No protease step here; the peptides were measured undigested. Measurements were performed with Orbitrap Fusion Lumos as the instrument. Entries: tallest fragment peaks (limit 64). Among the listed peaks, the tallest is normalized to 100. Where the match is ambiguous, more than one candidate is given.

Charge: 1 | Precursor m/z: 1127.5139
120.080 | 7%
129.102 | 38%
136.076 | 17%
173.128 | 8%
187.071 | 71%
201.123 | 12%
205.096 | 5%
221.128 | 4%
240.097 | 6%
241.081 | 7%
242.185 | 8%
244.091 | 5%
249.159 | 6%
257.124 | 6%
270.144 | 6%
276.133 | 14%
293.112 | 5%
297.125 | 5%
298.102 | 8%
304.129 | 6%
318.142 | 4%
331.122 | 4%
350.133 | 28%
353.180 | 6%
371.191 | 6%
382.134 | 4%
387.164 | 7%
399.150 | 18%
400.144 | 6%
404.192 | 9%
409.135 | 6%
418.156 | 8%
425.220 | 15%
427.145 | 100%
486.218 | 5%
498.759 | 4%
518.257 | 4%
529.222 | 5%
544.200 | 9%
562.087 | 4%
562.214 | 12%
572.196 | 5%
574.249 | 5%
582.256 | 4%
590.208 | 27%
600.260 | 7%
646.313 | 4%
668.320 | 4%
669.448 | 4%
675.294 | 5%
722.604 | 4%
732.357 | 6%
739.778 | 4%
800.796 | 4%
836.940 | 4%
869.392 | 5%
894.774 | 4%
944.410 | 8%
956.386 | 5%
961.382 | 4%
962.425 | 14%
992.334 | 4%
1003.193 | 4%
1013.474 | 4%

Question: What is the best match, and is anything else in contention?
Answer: (pyro)-QEGEYIKMF
Confidence: 99%

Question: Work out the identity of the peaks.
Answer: 120.080 -> F immonium, 136.076 -> Y immonium, 241.081 -> b2, 297.125 -> y2, 298.102 -> b3, 350.133 -> int. GEY, 399.150 -> a4, 409.135 -> b4-H2O, 425.220 -> y3, 427.145 -> b4, 562.214 -> a5, 572.196 -> b5-H2O, 590.208 -> b5, 944.410 -> b8-H2O, 962.425 -> b8

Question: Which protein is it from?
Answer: Echinoderm microtubule-associated protein-like 4 (EML4, Q9HC35), residues 222 to 230.

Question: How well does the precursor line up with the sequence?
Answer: The deviation from the calculated m/z of 1127.5078 is +5.4 ppm.